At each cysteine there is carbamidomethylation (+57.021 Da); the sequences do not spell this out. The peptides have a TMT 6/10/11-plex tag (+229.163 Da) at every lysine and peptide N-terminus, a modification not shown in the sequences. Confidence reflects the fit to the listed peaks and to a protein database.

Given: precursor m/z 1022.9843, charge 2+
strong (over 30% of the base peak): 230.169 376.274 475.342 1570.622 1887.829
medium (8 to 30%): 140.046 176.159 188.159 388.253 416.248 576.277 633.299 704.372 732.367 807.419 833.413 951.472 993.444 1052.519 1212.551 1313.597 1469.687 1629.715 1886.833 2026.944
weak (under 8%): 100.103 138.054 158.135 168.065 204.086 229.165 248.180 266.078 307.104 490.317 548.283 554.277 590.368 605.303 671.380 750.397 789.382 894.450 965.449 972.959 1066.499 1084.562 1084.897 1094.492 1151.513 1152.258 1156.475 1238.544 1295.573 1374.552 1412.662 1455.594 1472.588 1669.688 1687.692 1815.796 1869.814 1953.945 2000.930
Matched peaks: {"230.169": "whole tag", "376.274": "y1", "388.253": "a1", "416.248": "b1", "475.342": "y2", "548.283": "a2", "576.277": "b2", "590.368": "y3", "605.303": "a3", "633.299": "b3", "704.372": "a4", "732.367": "b4", "750.397": "y4", "807.419": "y5", "833.413": "b5", "894.450": "y6", "951.472": "y7", "965.449": "a6", "993.444": "b6", "1052.519": "y8", "1066.499": "a7", "1094.492": "b7", "1151.513": "b8", "1212.551": "y9", "1238.544": "b9", "1295.573": "b10", "1313.597": "y10", "1412.662": "y11", "1455.594": "b11", "1469.687": "y12", "1570.622": "b12", "1629.715": "y13", "1669.688": "b13"}
Likeliest peptide: WCGVTCTGSGCDVK
Reliability: 99%
Competing matches: none
Modified residues: only the fixed ones
Chemical formula: C79[13C]8H139N21[15N]2O27S3
Monoisotopic mass: 2043.9582 Da
Bond coverage: 13 of 13
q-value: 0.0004
From protein: Uncharacterized protein (NEMVEDRAFT_v1g95031, A7RVN0)
Species: Nematostella vectensis
Precursor neutral mass: 2043.954 Da
Residues whose order the peaks leave open: none

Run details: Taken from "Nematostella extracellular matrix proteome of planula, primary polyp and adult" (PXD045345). Species sampled: Nematostella vectensis. Recorded for this sample: material: decellularized mesoglea (extracellular matrix). The protein sample was treated with trypsin for digestion. For these measurements the instrument was Q Exactive.